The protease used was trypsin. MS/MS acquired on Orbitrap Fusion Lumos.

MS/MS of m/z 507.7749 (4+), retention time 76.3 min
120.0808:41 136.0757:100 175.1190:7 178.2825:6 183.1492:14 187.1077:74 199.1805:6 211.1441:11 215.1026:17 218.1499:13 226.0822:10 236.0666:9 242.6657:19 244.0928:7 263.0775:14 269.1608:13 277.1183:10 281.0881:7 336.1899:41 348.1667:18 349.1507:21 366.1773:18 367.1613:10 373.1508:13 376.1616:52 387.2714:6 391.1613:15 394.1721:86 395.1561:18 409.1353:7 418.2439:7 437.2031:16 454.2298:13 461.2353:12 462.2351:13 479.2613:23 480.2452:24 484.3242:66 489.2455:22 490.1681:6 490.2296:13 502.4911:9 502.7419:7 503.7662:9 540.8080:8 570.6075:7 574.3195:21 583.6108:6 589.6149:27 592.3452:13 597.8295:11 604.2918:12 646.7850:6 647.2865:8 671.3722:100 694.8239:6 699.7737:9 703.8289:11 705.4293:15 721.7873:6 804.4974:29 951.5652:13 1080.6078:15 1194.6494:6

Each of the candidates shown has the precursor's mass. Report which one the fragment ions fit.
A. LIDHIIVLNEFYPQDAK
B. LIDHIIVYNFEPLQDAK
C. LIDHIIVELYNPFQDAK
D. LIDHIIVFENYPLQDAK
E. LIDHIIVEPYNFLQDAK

Best fit: D

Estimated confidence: confident, 99%
Peaks accounted for: 120.08 (immonium F), 136.08 (immonium Y), 199.18 (a2+), 218.15 (y2+), 336.19 (y6++), 366.18 (int IDH), 373.15 (int FEN-H2O), 391.16 (int FEN), 454.23 (int PLQD), 461.24 (y4+), 479.26 (b4+), 490.23 (int VFEN), 540.81 (b9++), 574.32 (y5+), 592.35 (b5+), 597.83 (b10++), 671.37 (y6+), 705.43 (b6+), 804.50 (b7+), 951.57 (b8+), 1080.61 (b9+), 1194.65 (b10+)